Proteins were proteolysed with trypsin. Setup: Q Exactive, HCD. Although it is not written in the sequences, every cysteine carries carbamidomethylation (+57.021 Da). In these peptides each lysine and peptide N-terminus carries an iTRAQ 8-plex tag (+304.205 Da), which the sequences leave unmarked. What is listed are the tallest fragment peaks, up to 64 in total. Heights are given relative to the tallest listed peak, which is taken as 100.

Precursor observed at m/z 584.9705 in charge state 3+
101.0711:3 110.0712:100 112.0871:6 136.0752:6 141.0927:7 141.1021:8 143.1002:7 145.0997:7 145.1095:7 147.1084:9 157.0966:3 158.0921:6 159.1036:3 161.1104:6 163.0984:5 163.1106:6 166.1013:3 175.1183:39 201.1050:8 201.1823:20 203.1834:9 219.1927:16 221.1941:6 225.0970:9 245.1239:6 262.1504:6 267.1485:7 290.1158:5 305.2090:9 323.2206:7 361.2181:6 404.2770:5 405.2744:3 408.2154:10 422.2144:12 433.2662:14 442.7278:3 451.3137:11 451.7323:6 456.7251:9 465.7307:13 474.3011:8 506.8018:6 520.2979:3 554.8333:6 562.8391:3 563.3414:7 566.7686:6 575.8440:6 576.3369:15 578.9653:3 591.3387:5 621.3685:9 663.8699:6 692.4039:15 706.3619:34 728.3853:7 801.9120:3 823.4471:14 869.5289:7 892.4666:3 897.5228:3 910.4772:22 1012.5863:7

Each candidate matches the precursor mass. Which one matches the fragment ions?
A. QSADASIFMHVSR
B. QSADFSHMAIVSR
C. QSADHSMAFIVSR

C, that is, QSADHSMAFIVSR.

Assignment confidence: 99%
Marked peaks: immonium Q (101.07); immonium H (110.07); immonium R-NH3 (112.09); y1-NH3 (158.09); y1 (175.12); internal-HS (225.10); y2-NH3 (245.12); y2 (262.15); internal-SMA (290.12); cleaved tag (305.21); y3 (361.22); a1 (405.27); b5²⁺ (422.21); b1 (433.27); b6-H2O²⁺ (456.73); b6²⁺ (465.73); y4 (474.30); b2 (520.30); a3 (563.34); b8²⁺ (566.77); p-H2O³⁺ (578.97); b3 (591.34); y5 (621.37); y6 (692.40); b4 (706.36); y7 (823.45); y8-H2O (892.47); y8 (910.48)